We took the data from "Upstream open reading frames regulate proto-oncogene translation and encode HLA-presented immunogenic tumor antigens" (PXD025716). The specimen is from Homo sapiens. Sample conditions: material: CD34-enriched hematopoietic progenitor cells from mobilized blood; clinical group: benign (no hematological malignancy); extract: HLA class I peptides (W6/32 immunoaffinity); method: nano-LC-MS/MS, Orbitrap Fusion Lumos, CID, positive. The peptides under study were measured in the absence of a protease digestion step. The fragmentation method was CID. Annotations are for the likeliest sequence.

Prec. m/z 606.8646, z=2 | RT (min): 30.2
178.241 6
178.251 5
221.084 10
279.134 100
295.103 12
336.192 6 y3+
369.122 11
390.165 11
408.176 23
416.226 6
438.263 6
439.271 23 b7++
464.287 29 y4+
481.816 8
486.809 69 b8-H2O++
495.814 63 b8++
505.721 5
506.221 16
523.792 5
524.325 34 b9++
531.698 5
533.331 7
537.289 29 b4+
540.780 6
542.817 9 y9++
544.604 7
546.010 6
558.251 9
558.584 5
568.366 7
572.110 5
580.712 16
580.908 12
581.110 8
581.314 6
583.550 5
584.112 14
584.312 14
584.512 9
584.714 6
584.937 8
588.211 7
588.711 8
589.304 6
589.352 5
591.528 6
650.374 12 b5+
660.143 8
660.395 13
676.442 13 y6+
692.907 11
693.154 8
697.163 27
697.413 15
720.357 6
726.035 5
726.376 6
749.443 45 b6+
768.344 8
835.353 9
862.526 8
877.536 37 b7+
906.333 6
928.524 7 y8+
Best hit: KRHDLVKLGF [very high, 99%]
Modifications: none
Monoisotopic mass: 1211.7139 Da
Mass error: +0.6 ppm
Intensity explained: 41%
Backbone bonds with an ion: 8 of 9
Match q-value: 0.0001
Observed mass: 1211.715 Da
Order not shown by the fragments: H3-D4